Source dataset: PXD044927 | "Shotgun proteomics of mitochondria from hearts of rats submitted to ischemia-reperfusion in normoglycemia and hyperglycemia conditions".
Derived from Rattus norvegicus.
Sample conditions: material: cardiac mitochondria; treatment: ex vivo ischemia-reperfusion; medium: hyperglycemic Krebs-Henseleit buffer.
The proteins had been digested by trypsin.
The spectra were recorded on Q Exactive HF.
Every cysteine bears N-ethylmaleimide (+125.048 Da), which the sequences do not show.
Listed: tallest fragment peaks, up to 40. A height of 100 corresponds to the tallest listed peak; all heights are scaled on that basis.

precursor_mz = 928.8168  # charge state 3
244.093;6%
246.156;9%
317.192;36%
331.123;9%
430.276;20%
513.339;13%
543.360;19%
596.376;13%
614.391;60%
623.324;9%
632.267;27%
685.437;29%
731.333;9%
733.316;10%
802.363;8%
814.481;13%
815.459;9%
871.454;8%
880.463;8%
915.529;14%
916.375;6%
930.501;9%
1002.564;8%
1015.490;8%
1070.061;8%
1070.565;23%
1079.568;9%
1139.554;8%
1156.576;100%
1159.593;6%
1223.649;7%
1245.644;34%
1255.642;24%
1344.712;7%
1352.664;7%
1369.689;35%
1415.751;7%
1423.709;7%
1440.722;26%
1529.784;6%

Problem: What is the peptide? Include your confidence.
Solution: KLASLTPGFSGADVANVCNEAALIAAR
Probability: 0.99
Alternatives: n/a

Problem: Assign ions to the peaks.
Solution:
  246.156 y2
  317.192 y3
  430.276 y4
  543.360 y5
  685.437 y7
  814.481 y8
  1156.576 y10
  1255.642 y11
  1369.689 y12
  1440.722 y13
  513.339 b5
  614.391 b6
  915.529 b9
  1002.564 b10
  1245.644 b13
  623.324 b13(2+)
  1344.712 b14
  1415.751 b15
  1529.784 b16
  1139.554 y10-NH3
  1352.664 y12-NH3
  1423.709 y13-NH3
  596.376 b6-H2O
  244.093 internal NE
  331.123 internal SGAD

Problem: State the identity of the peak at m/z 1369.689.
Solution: The identity of the m/z 1369.689 peak is y12: the last 12 residues (NVCNEAALIAAR), charge 1+.

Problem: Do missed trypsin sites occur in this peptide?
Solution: 1 missed, following K1.

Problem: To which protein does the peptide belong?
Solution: AFG3 like matrix AAA peptidase subunit 2 (Afg3l2, F1LN92), residues 507 to 533.

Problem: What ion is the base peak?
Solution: m/z 1156.576 is labelled y10, which refers to the last 10 residues (CNEAALIAAR), charge 1+.